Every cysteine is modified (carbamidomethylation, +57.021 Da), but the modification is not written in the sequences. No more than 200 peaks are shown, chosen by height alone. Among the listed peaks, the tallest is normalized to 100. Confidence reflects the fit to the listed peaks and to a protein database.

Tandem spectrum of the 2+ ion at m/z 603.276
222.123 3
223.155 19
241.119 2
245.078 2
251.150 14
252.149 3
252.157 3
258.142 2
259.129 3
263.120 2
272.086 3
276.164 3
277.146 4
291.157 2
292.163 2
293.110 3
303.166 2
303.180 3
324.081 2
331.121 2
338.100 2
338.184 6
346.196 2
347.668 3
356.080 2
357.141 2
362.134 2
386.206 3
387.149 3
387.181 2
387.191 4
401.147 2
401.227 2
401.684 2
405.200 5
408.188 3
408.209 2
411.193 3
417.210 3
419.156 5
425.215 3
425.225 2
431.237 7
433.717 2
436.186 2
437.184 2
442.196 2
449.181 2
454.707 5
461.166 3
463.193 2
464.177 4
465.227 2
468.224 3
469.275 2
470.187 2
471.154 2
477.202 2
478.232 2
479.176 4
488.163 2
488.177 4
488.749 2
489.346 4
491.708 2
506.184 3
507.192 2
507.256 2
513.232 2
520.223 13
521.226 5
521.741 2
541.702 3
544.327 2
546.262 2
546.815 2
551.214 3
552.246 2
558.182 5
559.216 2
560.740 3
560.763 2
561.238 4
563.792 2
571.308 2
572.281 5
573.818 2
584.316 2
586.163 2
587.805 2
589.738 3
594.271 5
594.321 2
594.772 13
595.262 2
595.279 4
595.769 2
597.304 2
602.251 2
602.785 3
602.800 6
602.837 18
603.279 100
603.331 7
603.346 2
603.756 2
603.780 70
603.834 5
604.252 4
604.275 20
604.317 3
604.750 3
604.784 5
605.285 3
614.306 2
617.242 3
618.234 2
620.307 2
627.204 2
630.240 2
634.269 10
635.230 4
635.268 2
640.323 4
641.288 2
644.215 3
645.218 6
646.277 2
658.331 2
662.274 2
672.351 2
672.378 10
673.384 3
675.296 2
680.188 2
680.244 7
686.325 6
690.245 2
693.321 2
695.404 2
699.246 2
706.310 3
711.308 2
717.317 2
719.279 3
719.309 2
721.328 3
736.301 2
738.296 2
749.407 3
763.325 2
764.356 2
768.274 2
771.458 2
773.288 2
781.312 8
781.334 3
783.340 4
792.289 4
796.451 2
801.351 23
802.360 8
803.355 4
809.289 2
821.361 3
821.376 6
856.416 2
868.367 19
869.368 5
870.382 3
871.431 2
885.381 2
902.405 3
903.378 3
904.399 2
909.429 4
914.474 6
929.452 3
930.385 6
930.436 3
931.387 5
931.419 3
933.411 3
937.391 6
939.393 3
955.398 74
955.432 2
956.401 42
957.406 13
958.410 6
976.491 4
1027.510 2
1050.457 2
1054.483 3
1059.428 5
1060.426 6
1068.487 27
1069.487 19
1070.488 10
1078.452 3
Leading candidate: not identified

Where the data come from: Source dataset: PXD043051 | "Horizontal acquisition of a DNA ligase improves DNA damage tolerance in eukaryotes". Sample origin: Adineta vaga. Cleavage enzyme: trypsin. Recorded on timsTOF Pro.